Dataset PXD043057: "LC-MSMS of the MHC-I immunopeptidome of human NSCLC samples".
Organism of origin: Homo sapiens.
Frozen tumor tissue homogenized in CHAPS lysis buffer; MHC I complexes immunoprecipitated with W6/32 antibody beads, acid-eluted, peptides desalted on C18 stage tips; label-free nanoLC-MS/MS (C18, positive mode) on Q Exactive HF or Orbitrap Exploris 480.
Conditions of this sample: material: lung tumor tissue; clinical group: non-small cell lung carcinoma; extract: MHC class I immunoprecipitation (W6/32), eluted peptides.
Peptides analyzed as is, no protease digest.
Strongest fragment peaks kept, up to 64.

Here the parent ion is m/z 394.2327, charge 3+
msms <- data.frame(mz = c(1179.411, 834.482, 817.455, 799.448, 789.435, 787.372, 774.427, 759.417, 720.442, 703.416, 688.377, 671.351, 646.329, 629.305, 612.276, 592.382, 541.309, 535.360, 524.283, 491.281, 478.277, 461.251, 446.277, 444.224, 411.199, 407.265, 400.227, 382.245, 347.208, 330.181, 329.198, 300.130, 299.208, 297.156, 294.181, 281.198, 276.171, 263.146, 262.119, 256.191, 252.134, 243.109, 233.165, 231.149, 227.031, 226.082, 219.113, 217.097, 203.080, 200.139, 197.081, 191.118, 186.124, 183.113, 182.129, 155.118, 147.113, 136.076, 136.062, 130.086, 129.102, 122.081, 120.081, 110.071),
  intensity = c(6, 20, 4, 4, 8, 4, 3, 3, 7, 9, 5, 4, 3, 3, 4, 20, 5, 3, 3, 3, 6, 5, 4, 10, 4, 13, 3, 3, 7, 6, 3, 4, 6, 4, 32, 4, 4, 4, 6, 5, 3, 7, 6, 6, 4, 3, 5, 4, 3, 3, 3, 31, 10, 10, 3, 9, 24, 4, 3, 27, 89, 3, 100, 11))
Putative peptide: KAFNQGKIFK
Estimated probability: 0.99
Formula: C56H89N15O13
Theoretical neutral mass: 1179.6764 Da
Precursor error: -0.1 ppm
Intensity explained: 78%
Bond coverage: 8 of 9
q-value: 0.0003
Protein match: Elongation factor 1-gamma (EEF1G, P26641)
Position in protein: 428-437
Precursor neutral mass: 1179.676 Da
Fragment annotation: 120.081 [immonium F], 129.102 [y1-H2O], 130.086 [y1-NH3], 147.113 [y1], 182.129 [b2-H2O], 183.113 [b2-NH3], 186.124 [int GK], 191.118 [int AF-CO], 200.139 [b2], 219.113 [int AF], 243.109 [int NQ], 262.119 [int FN], 276.171 [y2-H2O], 294.181 [y2], 299.208 [int GKI], 300.130 [int NQG], 329.198 [b3-H2O], 330.181 [b3-NH3], 347.208 [b3], 407.265 [y3], 444.224 [b4-NH3], 446.277 [int GKIF], 461.251 [b4], 491.281 [y8++], 535.360 [y4], 592.382 [y5], 629.305 [b6-NH3], 646.329 [b6], 703.416 [y6-NH3], 720.442 [y6], 774.427 [b7], 817.455 [y7-NH3], 834.482 [y7]